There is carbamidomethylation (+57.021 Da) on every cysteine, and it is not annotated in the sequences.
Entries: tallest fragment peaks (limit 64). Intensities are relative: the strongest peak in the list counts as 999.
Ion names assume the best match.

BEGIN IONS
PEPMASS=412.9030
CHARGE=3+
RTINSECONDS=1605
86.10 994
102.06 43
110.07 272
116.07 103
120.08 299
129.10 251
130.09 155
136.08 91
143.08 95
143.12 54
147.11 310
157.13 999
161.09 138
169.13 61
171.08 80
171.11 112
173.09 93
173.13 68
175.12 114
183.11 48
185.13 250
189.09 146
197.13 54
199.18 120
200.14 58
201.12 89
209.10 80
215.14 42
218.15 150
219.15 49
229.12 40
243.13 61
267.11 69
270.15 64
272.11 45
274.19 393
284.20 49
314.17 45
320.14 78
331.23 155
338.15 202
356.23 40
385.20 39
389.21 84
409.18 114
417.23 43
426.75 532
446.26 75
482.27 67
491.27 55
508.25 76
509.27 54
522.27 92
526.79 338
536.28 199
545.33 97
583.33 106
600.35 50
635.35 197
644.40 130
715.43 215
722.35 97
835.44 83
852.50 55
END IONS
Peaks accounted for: 147.11 -> y1, 218.15 -> y2, 331.23 -> y3, 446.26 -> y4, 545.33 -> y5, 644.40 -> y6, 715.43 -> y7, 852.50 -> y8, 426.75 -> y8^2+, 491.27 -> y9^2+, 526.79 -> y10^2+, 583.33 -> y11^2+, 185.13 -> b2, 522.27 -> b5, 129.10 -> y1-H2O, 130.09 -> y1-NH3, 200.14 -> y2-H2O, 201.12 -> y2-NH3, 482.27 -> y9-H2O^2+, 157.13 -> a2, 143.12 -> AV-CO internal, 171.11 -> AV internal, 209.10 -> HA internal, 229.12 -> DL internal, 267.11 -> EH internal, 314.17 -> LAE internal, 320.14 -> AEH-H2O internal, 338.15 -> AEH internal, 409.18 -> AEHA internal, 86.10 -> imm(L/I), 102.06 -> imm(E), 110.07 -> imm(H)
Best candidate: ALAEHAVVDLAK
Estimated confidence: 99%
PTMs: none; Calculated monoisotopic mass: 1235.6874 Da; Precursor error: -0.2 ppm; Bonds covered: 11 of 11; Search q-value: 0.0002

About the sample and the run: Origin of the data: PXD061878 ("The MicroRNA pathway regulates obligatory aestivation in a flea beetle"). In terms of species, the sample is from Psylliodes chrysocephalus. Recorded for this sample: material: whole body, adult females (pool of 4). The enzyme used for digestion was trypsin. Mass spectrometer: Q Exactive. Fragmentation method: HCD.